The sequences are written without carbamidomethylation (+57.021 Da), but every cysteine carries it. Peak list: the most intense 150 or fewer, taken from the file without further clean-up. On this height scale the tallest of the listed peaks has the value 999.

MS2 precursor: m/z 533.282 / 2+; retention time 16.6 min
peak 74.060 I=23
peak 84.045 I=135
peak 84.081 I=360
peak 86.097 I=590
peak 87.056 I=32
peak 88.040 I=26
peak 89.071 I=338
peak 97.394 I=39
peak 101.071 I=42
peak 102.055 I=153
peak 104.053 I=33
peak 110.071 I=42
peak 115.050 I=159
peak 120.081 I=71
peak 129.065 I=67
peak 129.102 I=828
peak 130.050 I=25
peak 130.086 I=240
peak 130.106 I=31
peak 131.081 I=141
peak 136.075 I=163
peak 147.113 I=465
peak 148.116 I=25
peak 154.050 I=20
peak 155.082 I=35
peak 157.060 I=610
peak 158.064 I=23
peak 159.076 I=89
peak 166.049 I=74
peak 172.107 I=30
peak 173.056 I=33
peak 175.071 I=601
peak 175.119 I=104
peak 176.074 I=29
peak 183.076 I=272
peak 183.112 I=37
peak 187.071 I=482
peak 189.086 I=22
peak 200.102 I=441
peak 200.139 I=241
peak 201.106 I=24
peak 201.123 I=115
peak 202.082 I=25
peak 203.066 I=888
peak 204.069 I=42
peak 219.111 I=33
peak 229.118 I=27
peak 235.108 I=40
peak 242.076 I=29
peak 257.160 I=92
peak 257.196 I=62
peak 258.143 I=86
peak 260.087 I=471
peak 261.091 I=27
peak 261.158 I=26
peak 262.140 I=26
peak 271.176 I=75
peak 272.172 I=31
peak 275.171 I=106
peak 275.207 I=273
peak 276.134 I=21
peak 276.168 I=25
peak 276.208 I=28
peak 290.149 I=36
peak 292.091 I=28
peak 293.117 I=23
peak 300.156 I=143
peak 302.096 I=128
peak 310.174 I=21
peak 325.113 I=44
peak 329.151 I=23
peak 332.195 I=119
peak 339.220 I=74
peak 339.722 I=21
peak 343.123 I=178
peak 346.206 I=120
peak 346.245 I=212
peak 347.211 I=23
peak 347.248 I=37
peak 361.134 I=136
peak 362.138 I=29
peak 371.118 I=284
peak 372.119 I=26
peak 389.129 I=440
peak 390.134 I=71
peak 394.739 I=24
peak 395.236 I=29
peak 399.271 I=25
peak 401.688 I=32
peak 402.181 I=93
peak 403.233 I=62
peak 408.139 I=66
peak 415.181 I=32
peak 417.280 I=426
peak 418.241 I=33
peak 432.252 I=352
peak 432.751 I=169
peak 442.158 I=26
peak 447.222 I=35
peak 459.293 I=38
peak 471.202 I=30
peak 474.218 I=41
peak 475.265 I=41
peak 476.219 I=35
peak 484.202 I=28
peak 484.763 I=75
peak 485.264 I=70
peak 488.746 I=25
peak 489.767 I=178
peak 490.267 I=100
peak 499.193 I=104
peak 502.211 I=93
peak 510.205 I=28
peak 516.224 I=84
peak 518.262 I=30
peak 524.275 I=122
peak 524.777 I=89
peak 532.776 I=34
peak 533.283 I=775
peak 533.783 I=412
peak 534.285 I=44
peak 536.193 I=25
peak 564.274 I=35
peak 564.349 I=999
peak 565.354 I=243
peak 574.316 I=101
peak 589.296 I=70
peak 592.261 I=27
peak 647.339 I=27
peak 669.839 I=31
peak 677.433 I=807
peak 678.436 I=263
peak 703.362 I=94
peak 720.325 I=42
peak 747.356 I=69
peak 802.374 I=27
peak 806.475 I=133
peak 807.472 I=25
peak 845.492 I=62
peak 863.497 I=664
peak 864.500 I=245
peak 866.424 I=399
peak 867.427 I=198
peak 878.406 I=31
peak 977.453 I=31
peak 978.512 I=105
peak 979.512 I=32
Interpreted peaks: 147.11 y1+ +K, 275.21 y2+ +K, 346.25 y3+ +A, 417.28 y4+ +A, 564.35 y5+ +F, 677.43 y6+ +I, 339.22 y6++, 806.48 y7+ +E, 863.50 y8+ +G, 432.25 y8++, 489.77 y9++ +D, 203.07 b2+ +SD, 260.09 b3+ +G, 389.13 b4+ +E, 502.21 b5+ +I, 720.33 b7+ +FA, 129.10 y1-H2O+, 130.09 y1-NH3+, 257.20 y2-H2O+, 399.27 y4-H2O+, 394.74 y7-H2O++, 845.49 y8-H2O+, 242.08 b3-H2O+, 371.12 b4-H2O+, 484.20 b5-H2O+, 175.07 a2+, 361.13 a4+, 474.22 a5+, 524.28 p-H2O++, 533.28 p++, 159.08 int. GE-CO, 173.06 int. DG, 187.07 int. GE, 200.14 int. AK, 219.11 int. FA, 261.16 int. IF, 271.18 int. AAK, 290.15 int. FAA, 300.16 int. GEI, 302.10 int. DGE, 332.20 int. IFA, 403.23 int. IFAA, 415.18 int. DGEI, 418.24 int. FAAK, 447.22 int. GEIF, 84.05 Imm-E-H2O, 84.08 Imm-K-NH3, 86.10 Imm-L/I, 88.04 Imm-D, 102.06 Imm-E, 120.08 Imm-F, 130.11 y1-H2O+ isotope, 148.12 y1+ isotope, 176.07 a2+ isotope, 204.07 b2+ isotope, 261.09 b3+ isotope, 276.21 y2+ isotope, 339.72 y6++ isotope, 347.25 y3+ isotope, 362.14 a4+ isotope, 372.12 b4-H2O+ isotope, 390.13 b4+ isotope, 432.75 y8++ isotope, 490.27 y9++ isotope, 524.78 p-H2O++ isotope, 533.78 p++ isotope, 534.29 p++ 2nd isotope, 565.35 y5+ isotope, 678.44 y6+ isotope, 807.47 y7+ isotope, 864.50 y8+ isotope
Candidate peptides:
- SDGEIFAAKK [high]
Calculated mass: 1064.5502 Da
Cleavages seen: 9 of 9
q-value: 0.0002
Precursor neutral mass: 1064.549 Da
Order not fixed by the main ion series: none
Another precursor seems to contribute: AQYEDIAQK/2 at m/z 533.26, with 200.10 b2+, 275.17 y2+, 346.21 y3+, 459.29 y4+, 574.32 y5+, 703.36 y6+, 866.42 y7+

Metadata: Peptides were generated by digestion with trypsin. Source instrument: Q Exactive Plus.